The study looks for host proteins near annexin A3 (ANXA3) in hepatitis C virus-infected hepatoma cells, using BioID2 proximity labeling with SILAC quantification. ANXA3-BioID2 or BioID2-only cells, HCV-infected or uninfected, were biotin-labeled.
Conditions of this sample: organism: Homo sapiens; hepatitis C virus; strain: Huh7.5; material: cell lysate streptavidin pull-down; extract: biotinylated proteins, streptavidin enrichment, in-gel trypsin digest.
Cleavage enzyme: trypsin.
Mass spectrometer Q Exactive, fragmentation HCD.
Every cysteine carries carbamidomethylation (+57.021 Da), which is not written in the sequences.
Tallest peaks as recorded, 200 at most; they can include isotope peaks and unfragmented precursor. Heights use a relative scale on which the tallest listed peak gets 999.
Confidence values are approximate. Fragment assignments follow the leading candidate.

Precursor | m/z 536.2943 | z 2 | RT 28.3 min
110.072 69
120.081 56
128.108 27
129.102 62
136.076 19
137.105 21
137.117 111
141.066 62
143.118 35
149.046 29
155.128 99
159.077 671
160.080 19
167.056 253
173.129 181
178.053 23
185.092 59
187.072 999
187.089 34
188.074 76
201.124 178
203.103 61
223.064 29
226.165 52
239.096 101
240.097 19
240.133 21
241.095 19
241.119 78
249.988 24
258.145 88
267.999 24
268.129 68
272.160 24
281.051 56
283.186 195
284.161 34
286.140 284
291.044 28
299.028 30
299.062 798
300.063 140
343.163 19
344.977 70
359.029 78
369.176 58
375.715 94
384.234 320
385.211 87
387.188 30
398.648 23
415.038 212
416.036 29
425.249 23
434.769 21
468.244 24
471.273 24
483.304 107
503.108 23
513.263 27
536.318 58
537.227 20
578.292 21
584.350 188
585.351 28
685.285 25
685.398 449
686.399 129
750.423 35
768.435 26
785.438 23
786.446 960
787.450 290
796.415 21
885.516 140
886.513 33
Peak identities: 137.117 y1-H2O, 155.128 y1, 159.077 a2, 160.080 a2 isotope, 173.129 internal VT-CO, 185.092 internal TT-H2O, 187.072 b2, 188.074 b2 isotope, 201.124 internal VT, 203.103 internal TT, 226.165 y2, 258.145 a3, 268.129 b3-H2O, 272.160 internal AVT, 283.186 y3, 286.140 b3, 369.176 b4-H2O, 384.234 y4, 385.211 y8-NH3++, 387.188 b4, 483.304 y5, 584.350 y6, 585.351 y6 isotope, 685.398 y7, 686.399 y7 isotope, 768.435 y8-H2O, 786.446 y8, 787.450 y8 isotope, 885.516 y9, 886.513 y9 isotope
Proposed peptides:
1. DAVTTTVTGAK(+8) (0.99)
Mods: a heavy SILAC label on K11
Formula: C38[13C]6H78N10[15N]2O18
Calculated monoisotopic mass: 1070.5699 Da
Intensity explained: 67%
Precursor neutral mass: 1070.574 Da
Stretches of unproven order: D1-A2